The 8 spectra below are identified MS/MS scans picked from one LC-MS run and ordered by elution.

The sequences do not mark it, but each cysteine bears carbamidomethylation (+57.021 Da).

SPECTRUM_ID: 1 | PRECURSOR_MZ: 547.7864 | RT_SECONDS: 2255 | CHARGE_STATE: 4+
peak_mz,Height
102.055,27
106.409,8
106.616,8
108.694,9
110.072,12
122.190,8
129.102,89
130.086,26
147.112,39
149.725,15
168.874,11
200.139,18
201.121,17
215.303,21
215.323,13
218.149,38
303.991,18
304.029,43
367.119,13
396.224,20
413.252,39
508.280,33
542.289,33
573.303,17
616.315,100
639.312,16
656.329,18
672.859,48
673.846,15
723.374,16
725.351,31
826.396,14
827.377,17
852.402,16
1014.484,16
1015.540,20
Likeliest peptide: KGNIENSTLSEGQKQNEIAK 0.90
Molecular formula: C90H154N28O35
Measured neutral mass: 2187.116 Da
Order not fixed by the main ion series: K1-I4, S10-E11, G12-I18
Fragment ions: immonium E at 102.055, y1-H2O at 129.102, y1-NH3 at 130.086, y1 at 147.112, y2-H2O at 200.139, y2-NH3 at 201.121, y2 at 218.149, b4-NH3 at 396.224, b4 at 413.252, y9++ at 508.280, b5 at 542.289, y11++ at 616.315, b6-NH3 at 639.312, b6 at 656.329, y12++ at 672.859, y13++ at 723.374, b7-H2O at 725.351, b8-H2O at 826.396, b8-NH3 at 827.377, y9 at 1015.540

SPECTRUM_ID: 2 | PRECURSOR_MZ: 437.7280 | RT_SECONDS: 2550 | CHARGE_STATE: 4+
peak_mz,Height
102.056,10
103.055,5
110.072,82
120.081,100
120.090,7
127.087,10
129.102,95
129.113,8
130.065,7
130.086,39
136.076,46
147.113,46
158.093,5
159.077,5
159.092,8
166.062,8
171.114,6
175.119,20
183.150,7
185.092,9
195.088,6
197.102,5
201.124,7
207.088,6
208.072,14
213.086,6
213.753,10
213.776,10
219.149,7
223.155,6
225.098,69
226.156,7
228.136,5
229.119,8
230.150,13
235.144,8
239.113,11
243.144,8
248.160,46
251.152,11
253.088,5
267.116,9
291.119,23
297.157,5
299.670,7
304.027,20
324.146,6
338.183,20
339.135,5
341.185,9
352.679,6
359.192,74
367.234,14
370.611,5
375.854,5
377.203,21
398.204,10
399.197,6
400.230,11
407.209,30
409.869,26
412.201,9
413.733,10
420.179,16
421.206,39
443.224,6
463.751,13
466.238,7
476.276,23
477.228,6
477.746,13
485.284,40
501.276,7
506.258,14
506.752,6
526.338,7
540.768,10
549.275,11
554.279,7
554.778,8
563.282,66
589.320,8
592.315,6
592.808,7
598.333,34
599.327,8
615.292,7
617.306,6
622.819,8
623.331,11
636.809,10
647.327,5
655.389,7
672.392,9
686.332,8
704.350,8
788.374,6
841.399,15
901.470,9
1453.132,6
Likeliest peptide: SHLQHTHIGNFVETK 0.99
Molecular formula: C77H118N24O23
Measured neutral mass: 1746.883 Da
Order not fixed by the main ion series: S1-H2, H5-T6
Fragment ions: immonium E at 102.056, immonium H at 110.072, immonium F at 120.081, y1-H2O at 129.102, y1-NH3 at 130.086, y1 at 147.113, internal IG at 171.114, a2 at 197.102, internal VE-CO at 201.124, b2-H2O at 207.088, internal HL-CO at 223.155, b2 at 225.098, internal VE at 229.119, y2-H2O at 230.150, internal HT at 239.113, y2 at 248.160, internal HL at 251.152, b3 at 338.183, b6++ at 352.679, y3-H2O at 359.192, b10+++ at 375.854, y3 at 377.203, b7-H2O++ at 412.201, b7++ at 421.206, b4 at 466.238, y4 at 476.276, b8++ at 477.746, b9++ at 506.258, b10-H2O++ at 554.279, b10-NH3++ at 554.778, b10++ at 563.282, y5 at 623.331, b11++ at 636.809, b6-H2O at 686.332, b6 at 704.350, b7 at 841.399

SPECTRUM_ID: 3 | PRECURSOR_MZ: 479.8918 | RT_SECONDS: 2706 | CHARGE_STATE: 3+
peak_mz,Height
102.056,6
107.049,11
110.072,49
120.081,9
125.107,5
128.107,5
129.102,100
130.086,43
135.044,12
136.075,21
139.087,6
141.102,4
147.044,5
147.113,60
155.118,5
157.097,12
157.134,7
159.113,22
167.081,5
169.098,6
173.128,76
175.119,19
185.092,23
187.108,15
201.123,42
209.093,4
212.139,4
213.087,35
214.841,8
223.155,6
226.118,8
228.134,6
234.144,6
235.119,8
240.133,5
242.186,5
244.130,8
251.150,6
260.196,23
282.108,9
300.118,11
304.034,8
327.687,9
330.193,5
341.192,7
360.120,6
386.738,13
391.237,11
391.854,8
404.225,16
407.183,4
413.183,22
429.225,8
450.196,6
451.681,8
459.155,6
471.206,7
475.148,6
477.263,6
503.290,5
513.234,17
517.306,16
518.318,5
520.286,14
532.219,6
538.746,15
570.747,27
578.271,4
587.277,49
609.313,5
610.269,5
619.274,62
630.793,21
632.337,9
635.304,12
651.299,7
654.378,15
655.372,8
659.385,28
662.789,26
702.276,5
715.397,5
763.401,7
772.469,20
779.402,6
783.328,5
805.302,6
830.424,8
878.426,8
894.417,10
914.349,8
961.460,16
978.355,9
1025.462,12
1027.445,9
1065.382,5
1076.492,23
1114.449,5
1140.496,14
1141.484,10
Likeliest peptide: ISPDM[Oxidation]DKDEMLK 0.99
Molecular formula: C59H100N14O23S2
Measured neutral mass: 1436.654 Da
Order not fixed by the main ion series: D8-E9
Fragment ions: immonium E at 102.056, y1-H2O at 129.102, y1-NH3 at 130.086, y1 at 147.113, a2 at 173.128, b2 at 201.123, y2-H2O at 242.186, y2 at 260.196, internal SPD-H2O at 282.108, internal SPD at 300.118, internal PDM[Oxidation] at 360.120, y3 at 391.237, y10+++ at 413.183, internal PDM[Oxidation]D at 475.148, y8++ at 513.234, y9-CH4SO++ at 538.746, y9++ at 570.747, y10-CH4SO++ at 587.277, y10-H2O++ at 610.269, y10++ at 619.274, y11-CH4SO++ at 630.793, y5 at 635.304, y11++ at 662.789, y6 at 763.401, y7 at 878.426, y8-CH4SO at 961.460, y8 at 1025.462, y9-CH4SO at 1076.492, y9 at 1140.496

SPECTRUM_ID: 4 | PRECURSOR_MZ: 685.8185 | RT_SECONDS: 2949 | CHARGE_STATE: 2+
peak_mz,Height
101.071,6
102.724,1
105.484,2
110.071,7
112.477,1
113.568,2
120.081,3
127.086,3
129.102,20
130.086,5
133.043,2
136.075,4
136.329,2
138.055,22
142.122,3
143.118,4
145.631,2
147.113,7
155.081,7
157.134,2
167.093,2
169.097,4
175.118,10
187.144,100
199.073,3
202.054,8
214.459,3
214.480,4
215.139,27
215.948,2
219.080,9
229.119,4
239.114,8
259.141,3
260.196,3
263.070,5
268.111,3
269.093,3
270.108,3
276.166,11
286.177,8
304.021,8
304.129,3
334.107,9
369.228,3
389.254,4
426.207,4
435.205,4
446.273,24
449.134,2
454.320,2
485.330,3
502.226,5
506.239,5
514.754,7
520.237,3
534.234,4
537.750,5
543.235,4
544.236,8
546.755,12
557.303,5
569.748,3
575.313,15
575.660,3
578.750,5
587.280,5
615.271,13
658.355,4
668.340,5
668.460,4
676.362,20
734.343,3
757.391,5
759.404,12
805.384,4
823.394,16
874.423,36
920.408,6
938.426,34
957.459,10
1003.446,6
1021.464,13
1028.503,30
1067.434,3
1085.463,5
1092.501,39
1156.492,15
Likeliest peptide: TIAM[Oxidation]DM[Oxidation]TEGLTR 0.99
Molecular formula: C54H95N15O22S2
Measured neutral mass: 1369.622 Da
Order not fixed by the main ion series: T1-I2
Fragment ions: y1 at 175.118, a2 at 187.144, b2 at 215.139, internal AM[Oxidation] at 219.080, y2-NH3 at 259.141, internal M[Oxidation]D at 263.070, y2 at 276.166, b3 at 286.177, internal AM[Oxidation]D at 334.107, y3 at 389.254, y4 at 446.273, y9-H2O++ at 534.234, y9++ at 543.235, y10-CH4SO++ at 546.755, y5-H2O at 557.303, y10-H2O++ at 569.748, y5 at 575.313, y10++ at 578.750, y6-H2O at 658.355, y6 at 676.362, y7-CH4SO at 759.404, y7-H2O at 805.384, y7 at 823.394, y8-CH4SO at 874.423, y8-H2O at 920.408, y8 at 938.426, y9-CH4SO at 1021.464, y9-H2O at 1067.434, y9 at 1085.463, y10-CH4SO at 1092.501, y10 at 1156.492

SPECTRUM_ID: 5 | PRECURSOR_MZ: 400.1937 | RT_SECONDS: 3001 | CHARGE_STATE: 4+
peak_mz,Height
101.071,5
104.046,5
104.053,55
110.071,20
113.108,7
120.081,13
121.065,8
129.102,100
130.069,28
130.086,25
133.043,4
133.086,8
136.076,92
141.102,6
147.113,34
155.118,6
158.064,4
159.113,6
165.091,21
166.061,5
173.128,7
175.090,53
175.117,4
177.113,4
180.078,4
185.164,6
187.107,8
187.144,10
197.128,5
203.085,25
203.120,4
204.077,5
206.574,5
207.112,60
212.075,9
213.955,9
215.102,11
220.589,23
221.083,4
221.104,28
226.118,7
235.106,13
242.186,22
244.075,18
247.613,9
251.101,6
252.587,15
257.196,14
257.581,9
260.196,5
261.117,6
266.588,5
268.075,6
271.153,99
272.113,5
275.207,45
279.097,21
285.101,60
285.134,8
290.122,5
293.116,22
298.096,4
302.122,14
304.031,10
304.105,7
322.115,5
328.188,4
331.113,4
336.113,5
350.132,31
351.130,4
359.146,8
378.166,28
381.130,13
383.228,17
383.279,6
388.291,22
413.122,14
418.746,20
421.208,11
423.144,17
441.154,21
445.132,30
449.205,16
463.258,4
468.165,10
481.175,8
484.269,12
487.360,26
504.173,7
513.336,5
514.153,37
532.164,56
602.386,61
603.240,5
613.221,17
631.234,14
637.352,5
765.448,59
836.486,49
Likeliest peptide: M[Oxidation]HCSVMAYDVIKK 0.99
Molecular formula: C68H112N18O20S3
Measured neutral mass: 1596.746 Da
Order not fixed by the main ion series: M1-H2
Fragment ions: immonium M at 104.053, immonium H at 110.071, y1-H2O at 129.102, y1-NH3 at 130.086, immonium C(cam) at 133.043, immonium Y at 136.076, y1 at 147.113, internal SV-CO at 159.113, internal MA-CO at 175.090, internal SV at 187.107, internal MA at 203.085, internal AY-CO at 207.112, internal DV at 215.102, b2-CH4SO at 221.104, internal AY at 235.106, internal IK at 242.186, internal YD-CO at 251.101, y2-H2O at 257.196, b4-H2O++ at 257.581, b4++ at 266.588, y2 at 275.207, internal YD at 279.097, b2 at 285.101, internal HC at 298.096, internal DVI at 328.188, internal AYD at 350.132, internal YDV at 378.166, b3-CH4SO at 381.130, y6++ at 383.228, y3 at 388.291, y7++ at 418.746, b3 at 445.132, internal AYDV at 449.205, b4-CH4SO at 468.165, internal MAYD at 481.175, y8++ at 484.269, y4 at 487.360, a4 at 504.173, b4-H2O at 514.153, b4 at 532.164, y5 at 602.386, a5 at 603.240, b5-H2O at 613.221, b5 at 631.234, y6 at 765.448, y7 at 836.486

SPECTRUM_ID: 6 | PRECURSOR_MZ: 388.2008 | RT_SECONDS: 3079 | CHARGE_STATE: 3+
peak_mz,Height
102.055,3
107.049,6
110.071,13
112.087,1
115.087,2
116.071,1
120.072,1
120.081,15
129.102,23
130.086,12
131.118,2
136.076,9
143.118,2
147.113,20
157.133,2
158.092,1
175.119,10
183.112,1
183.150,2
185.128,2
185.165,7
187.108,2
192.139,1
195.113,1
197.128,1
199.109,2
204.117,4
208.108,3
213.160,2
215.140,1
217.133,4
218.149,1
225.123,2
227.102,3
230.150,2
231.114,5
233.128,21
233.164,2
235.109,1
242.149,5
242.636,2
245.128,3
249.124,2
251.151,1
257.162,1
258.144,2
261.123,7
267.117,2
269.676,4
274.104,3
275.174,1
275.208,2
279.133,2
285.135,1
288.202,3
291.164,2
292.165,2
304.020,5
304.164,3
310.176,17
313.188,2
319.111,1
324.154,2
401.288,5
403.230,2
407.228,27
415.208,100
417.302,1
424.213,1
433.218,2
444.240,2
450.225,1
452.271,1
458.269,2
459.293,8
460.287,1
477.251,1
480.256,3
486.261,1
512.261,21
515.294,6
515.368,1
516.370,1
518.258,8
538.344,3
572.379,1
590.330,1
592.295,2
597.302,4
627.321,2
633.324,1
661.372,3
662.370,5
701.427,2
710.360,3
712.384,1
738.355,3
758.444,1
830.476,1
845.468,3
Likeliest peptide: EFRPPEPYK 0.99
Molecular formula: C55H79N13O15
Measured neutral mass: 1161.581 Da
Order not fixed by the main ion series: E1-R3
Fragment ions: a1 at 102.055, immonium R-NH3 at 112.087, immonium F at 120.081, y1-H2O at 129.102, y1-NH3 at 130.086, immonium Y at 136.076, y1 at 147.113, internal PP at 195.113, internal PE-CO at 199.109, y3++ at 204.117, b3-H2O++ at 208.108, internal PE at 227.102, internal PY-CO at 233.128, a2 at 249.124, internal PY at 261.123, y2-H2O at 292.165, y2 at 310.176, internal PPE at 324.154, y3 at 407.228, b3-H2O at 415.208, b3 at 433.218, internal RPPE at 480.256, b4-H2O at 512.261, y4-H2O at 518.258, b5 at 627.321, y5 at 633.324, b6-H2O at 738.355

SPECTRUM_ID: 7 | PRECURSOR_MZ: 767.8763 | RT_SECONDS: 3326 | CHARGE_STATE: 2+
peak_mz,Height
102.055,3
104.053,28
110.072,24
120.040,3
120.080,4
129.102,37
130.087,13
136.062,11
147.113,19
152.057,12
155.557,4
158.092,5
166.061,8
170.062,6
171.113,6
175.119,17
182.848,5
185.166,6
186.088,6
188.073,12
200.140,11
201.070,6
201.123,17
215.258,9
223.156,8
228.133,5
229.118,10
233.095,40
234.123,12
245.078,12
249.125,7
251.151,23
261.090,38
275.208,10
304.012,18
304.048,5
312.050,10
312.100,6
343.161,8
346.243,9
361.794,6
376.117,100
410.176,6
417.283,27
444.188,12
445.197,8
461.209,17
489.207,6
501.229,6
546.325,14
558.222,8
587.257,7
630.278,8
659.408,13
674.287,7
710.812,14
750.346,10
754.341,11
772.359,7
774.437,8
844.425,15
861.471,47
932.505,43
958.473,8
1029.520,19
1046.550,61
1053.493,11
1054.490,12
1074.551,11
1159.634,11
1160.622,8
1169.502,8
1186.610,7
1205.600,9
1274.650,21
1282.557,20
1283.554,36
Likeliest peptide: MEDLNASDIEAAKK 0.99
Molecular formula: C63H107N17O25S
Measured neutral mass: 1533.738 Da
Order not fixed by the main ion series: M1-E2
Fragment ions: immonium E at 102.055, immonium M at 104.053, y1-H2O at 129.102, y1-NH3 at 130.087, y1 at 147.113, internal NA-CO at 158.092, internal NA at 186.088, internal AK at 200.140, internal DL-CO at 201.123, internal LN at 228.133, internal DL at 229.118, a2 at 233.095, internal ED at 245.078, b2 at 261.090, y2 at 275.208, internal DLN at 343.161, y3 at 346.243, b3 at 376.117, y4 at 417.283, a4 at 461.209, b4 at 489.207, y5 at 546.325, y6 at 659.408, b6 at 674.287, y7 at 774.437, y8 at 861.471, y9 at 932.505, y10-NH3 at 1029.520, y10 at 1046.550, y11 at 1159.634, y12 at 1274.650

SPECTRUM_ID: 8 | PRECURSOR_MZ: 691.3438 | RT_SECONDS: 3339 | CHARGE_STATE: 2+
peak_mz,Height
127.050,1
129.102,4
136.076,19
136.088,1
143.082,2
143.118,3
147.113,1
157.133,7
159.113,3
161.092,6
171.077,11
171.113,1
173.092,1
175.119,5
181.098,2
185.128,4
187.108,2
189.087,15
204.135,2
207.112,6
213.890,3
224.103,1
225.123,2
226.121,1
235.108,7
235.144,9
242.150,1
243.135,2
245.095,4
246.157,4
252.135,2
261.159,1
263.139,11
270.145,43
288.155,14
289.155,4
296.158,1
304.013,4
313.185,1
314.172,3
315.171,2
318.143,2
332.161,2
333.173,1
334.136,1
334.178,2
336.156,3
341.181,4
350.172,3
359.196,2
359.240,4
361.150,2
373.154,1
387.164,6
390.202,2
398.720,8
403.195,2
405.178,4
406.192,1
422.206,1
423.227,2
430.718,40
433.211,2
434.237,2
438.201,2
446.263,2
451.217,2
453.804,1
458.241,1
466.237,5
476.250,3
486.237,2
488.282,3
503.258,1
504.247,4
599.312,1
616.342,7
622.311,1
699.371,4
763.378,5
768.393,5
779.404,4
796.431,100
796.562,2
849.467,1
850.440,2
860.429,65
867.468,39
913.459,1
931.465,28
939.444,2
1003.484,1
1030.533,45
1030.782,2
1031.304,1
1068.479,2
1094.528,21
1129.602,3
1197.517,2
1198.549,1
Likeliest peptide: TSVYAPM[Oxidation]QEIAR 0.99
Molecular formula: C59H96N16O20S
Measured neutral mass: 1380.673 Da
Order not fixed by the main ion series: T1-S2
Fragment ions: immonium Y at 136.076, internal IA-CO at 157.133, internal SV-CO at 159.113, a2 at 161.092, b2-H2O at 171.077, y1 at 175.119, internal IA at 185.128, internal SV at 187.108, b2 at 189.087, internal YA-CO at 207.112, internal EI-H2O at 225.123, internal YA at 235.108, internal VY-CO at 235.144, internal EI at 243.135, internal PM[Oxidation] at 245.095, y2 at 246.157, internal VY at 263.139, b3-H2O at 270.145, b3 at 288.155, internal EIA at 314.172, internal YAP at 332.161, internal VYA at 334.178, internal SVY at 350.172, y3 at 359.240, internal PM[Oxidation]Q at 373.154, y7-CH4SO++ at 398.720, y7-NH3++ at 422.206, a4 at 423.227, y7++ at 430.718, b4-H2O at 433.211, y8-CH4SO++ at 434.237, b4 at 451.217, y8++ at 466.237, y4 at 488.282, b5-H2O at 504.247, y5-NH3 at 599.312, y5 at 616.342, y6 at 763.378, y7-CH4SO at 796.431, y7 at 860.429, y8-CH4SO at 867.468, y8-H2O at 913.459, y8 at 931.465, y9-CH4SO at 1030.533, y9 at 1094.528, y10-CH4SO at 1129.602

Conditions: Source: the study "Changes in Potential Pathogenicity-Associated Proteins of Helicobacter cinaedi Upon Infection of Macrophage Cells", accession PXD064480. Sample: Helicobacter cinaedi CCUG 18818 = ATCC BAA-847. Proteome of Helicobacter cinaedi strain BAA-847 was profiled under standard culture conditions and after 24 h infection of M1-type macrophages derived from donor blood, to find proteins linked to pathogenicity and foam cell formation. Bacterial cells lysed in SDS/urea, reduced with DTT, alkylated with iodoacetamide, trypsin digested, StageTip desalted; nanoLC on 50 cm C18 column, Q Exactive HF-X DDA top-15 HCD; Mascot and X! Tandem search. The sample: strain: ATCC BAA-847. Digestion: trypsin.